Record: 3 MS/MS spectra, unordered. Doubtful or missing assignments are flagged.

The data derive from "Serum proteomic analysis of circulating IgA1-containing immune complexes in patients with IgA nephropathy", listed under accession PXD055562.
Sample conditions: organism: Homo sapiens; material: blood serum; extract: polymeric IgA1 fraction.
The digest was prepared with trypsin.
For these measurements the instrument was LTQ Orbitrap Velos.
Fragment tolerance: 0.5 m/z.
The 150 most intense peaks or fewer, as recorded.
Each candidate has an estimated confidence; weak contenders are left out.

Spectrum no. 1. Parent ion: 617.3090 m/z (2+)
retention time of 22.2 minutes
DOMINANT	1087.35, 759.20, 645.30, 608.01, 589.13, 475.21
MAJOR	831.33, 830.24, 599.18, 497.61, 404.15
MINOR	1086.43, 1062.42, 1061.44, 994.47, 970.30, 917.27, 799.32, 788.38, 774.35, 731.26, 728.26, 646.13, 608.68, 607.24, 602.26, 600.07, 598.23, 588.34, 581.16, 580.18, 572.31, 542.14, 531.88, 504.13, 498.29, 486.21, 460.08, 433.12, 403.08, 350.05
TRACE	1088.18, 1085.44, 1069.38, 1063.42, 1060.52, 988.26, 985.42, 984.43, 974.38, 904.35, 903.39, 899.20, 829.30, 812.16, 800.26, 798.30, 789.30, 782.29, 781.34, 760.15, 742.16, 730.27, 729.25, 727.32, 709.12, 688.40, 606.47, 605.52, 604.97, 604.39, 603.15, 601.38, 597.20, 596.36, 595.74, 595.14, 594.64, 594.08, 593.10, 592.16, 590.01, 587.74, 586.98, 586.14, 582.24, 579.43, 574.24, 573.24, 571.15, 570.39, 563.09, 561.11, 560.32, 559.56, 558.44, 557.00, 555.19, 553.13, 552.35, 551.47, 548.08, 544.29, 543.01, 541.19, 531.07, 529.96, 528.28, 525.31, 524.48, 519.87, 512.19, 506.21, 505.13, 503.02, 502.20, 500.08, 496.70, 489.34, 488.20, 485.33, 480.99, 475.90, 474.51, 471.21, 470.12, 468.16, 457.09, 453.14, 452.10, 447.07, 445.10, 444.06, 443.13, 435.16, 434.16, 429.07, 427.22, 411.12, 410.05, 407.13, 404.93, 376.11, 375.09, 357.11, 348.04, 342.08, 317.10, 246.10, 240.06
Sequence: [Gln->pyro-Glu]-QQYGEGIASAVK
Match probability: 0.99
Mods: cyclisation to pyroglutamate on the N-terminus | Precursor neutral mass: 1232.603 Da | Order not shown by the fragments: Q1-Q2
Identified fragments:
240.06 → b2
246.10 → y2
317.10 → y3
375.09 → a3
403.08 → b3
404.15 → y4
443.13 → b4-NH3
460.08 → b4
475.21 → y5
497.61 → y10 2+
561.11 → a5
588.34 → y6
589.13 → b5
590.01 → b5 13C
608.01 → p-H2O 2+
645.30 → y7
742.16 → b7-NH3
759.20 → b7
760.15 → b7 13C
774.35 → y8
830.24 → b8
831.33 → y9
917.27 → b9
970.30 → b10-H2O
988.26 → b10
994.47 → y10
1069.38 → b11-H2O
1087.35 → b11
1088.18 → b11 13C

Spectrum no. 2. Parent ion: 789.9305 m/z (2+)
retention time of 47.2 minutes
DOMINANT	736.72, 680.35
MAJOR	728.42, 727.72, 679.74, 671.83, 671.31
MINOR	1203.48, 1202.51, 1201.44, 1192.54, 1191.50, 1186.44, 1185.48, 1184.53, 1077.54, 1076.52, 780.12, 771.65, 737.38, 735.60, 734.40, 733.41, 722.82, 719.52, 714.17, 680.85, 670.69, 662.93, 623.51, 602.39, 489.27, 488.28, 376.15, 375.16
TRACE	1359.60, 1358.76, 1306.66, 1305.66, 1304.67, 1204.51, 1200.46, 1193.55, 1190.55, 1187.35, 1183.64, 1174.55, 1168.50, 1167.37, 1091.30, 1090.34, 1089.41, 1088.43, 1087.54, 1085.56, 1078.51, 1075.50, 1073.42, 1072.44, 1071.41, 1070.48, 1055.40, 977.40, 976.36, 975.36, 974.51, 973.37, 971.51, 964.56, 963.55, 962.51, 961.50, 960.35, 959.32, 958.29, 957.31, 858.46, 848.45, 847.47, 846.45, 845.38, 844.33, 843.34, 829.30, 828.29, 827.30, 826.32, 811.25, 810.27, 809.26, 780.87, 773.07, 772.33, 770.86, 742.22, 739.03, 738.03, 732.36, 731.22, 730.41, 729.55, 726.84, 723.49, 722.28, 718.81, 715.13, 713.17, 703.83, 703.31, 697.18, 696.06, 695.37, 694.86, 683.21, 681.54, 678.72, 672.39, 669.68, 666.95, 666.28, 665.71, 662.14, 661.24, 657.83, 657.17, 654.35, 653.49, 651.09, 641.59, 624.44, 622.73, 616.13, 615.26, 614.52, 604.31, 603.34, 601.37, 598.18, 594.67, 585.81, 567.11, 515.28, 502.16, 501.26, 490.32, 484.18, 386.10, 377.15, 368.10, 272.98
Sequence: no peptide assigned
Precursor neutral mass: 1577.846 Da

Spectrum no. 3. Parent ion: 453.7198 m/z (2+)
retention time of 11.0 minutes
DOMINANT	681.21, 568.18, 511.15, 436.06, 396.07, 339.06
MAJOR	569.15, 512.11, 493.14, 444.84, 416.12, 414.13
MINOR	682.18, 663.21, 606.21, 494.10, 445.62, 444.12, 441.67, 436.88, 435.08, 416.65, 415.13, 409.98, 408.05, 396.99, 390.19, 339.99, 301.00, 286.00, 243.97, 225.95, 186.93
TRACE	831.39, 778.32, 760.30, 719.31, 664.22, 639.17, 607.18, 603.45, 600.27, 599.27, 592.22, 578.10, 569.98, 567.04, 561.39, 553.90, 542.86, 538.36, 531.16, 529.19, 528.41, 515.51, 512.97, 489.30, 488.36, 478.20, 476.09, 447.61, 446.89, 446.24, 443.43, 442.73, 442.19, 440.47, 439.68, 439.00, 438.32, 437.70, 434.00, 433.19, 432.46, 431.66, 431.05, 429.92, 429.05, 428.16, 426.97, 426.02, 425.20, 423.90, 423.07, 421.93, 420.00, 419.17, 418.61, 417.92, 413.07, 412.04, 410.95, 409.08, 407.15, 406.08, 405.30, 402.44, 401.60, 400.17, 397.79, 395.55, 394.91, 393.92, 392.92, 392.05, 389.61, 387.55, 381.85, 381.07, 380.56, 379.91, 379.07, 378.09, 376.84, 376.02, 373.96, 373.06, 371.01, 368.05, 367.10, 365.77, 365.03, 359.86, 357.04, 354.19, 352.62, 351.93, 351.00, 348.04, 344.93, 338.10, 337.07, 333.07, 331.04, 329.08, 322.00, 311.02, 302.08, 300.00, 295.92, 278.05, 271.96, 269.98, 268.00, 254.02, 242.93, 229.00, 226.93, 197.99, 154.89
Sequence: no reliable match
Precursor neutral mass: 905.425 Da